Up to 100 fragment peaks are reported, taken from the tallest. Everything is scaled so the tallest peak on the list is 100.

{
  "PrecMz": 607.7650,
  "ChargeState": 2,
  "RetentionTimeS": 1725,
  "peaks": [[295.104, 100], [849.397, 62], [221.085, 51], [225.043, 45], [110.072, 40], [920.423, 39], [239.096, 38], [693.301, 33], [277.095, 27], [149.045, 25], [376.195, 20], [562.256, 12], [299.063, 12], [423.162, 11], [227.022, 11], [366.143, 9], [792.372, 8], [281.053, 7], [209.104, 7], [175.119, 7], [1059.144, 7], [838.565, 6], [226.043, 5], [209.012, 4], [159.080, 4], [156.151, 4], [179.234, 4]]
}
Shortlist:
#1 [+42.0106]-DHAGVMGESNR | 99%
Modified residues: acetylation on the N-terminus
Elemental formula: C47H75N17O19S
Mass error: +0.7 ppm
Bond coverage: 7 of 10
From protein: Rap1 GTPase-GDP dissociation stimulator 1 (RAP1GDS1, P52306)
Measured neutral mass: 1213.515 Da
Peak labels:
m/z 175.119: y1+ +R
m/z 376.195: y3+ +SN
m/z 562.256: y5+ +GE
m/z 693.301: y6+ +M
m/z 792.372: y7+ +V
m/z 849.397: y8+ +G
m/z 920.423: y9+ +A
m/z 295.104: b2+ +[+42.0106]-DH
m/z 366.143: b3+ +A
m/z 423.162: b4+ +G
m/z 277.095: b2-H2O+
m/z 209.104: int. HA
m/z 110.072: immonium H

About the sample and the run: Species of origin: Homo sapiens. Enzyme used for proteolysis: trypsin. The peptide ions were fragmented by HCD.